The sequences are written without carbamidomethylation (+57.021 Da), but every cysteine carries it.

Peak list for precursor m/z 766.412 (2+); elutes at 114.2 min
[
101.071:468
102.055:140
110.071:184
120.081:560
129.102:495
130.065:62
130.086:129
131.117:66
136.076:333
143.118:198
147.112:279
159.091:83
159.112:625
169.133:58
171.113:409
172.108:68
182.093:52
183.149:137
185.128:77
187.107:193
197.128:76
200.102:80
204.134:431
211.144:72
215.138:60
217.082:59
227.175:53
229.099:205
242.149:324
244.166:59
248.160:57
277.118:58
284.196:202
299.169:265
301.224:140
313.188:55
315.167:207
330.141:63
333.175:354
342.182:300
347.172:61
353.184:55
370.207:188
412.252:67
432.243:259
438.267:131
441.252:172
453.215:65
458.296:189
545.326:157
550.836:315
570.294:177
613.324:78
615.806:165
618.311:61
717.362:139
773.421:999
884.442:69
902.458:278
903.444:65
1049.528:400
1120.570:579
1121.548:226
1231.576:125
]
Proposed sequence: LGIQAFEPMLVEGK, 0.99
Modified residues: none | Calculated monoisotopic mass: 1530.8116 Da | Cleavages seen: 11 of 13
Ions assigned:
| m/z | ion |
|---|---|
| 101.071 | Imm-Q |
| 102.055 | Imm-E |
| 120.081 | Imm-F |
| 129.102 | y1-H2O |
| 130.086 | y1-NH3 |
| 143.118 | a2 |
| 147.112 | y1 |
| 171.113 | b2 |
| 172.108 | int(QA-CO) |
| 187.107 | y2-NH3 |
| 200.102 | int(QA) |
| 204.134 | y2 |
| 229.099 | int(PM) |
| 242.149 | int(IQ) |
| 277.118 | int(FE) |
| 284.196 | b3 |
| 299.169 | int(GIQ) |
| 313.188 | int(IQA) |
| 315.167 | y3-H2O |
| 333.175 | y3 |
| 342.182 | int(PML) |
| 347.172 | int(QAF) |
| 370.207 | int(GIQA) |
| 412.252 | b4 |
| 432.243 | y4 |
| 441.252 | int(PMLV) |
| 545.326 | y5 |
| 570.294 | int(PMLVE) |
| 613.324 | b6-NH3 |
| 615.806 | y11-H2O++ |
| 773.421 | y7 |
| 884.442 | y8-H2O |
| 902.458 | y8 |
| 1049.528 | y9 |
| 1120.570 | y10 |

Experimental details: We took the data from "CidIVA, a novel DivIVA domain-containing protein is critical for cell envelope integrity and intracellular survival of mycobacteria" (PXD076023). Conditions of this sample: organism: Mycobacterium smegmatis; material: cell lysate immunoprecipitate; treatment: anti-FLAG pull-down; time: 12 h growth. Peptides were produced with trypsin as the protease. Instrument and fragmentation method: orbitrap, HCD.